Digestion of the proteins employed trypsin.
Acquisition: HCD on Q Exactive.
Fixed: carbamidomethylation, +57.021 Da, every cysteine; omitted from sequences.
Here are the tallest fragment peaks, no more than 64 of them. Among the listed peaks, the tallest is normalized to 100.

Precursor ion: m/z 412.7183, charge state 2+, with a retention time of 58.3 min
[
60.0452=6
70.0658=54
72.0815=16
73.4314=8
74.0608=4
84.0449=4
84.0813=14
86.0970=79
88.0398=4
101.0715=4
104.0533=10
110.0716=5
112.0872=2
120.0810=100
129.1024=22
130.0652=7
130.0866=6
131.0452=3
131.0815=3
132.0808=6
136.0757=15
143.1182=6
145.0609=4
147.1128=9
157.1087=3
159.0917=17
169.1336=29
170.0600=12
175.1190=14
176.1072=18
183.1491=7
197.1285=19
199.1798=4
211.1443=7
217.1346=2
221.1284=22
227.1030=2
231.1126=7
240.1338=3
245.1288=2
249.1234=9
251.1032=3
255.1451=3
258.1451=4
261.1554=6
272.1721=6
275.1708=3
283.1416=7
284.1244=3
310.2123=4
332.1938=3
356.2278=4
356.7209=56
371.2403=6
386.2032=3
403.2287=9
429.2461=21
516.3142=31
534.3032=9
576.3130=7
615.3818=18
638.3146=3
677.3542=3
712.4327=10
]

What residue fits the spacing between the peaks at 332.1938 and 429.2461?
A difference of 97.0523 is observed; it matches proline (P), residue mass 97.0528.

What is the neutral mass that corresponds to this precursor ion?
823.422 Da, found by subtracting 1.00728 from the m/z and multiplying the difference by 2.

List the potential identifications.
1. FTFPANK (prob. 0.99)

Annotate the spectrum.
70.0658 is Imm-P; 74.0608 is Imm-T; 84.0813 is Imm-K-NH3; 120.0810 is Imm-F; 129.1024 is y1-H2O; 130.0866 is y1-NH3; 147.1128 is y1; 221.1284 is a2; 231.1126 is b2-H2O; 249.1234 is b2; 261.1554 is y2; 283.1416 is int. PAN; 332.1938 is y3; 429.2461 is y4; 576.3130 is y5
Likely co-fragmented peptide: IPVIVER [z=2] - 175.1190 is y1; 211.1443 is b2; 310.2123 is b3; 403.2287 is y3; 516.3142 is y4; 615.3818 is y5; 712.4327 is y6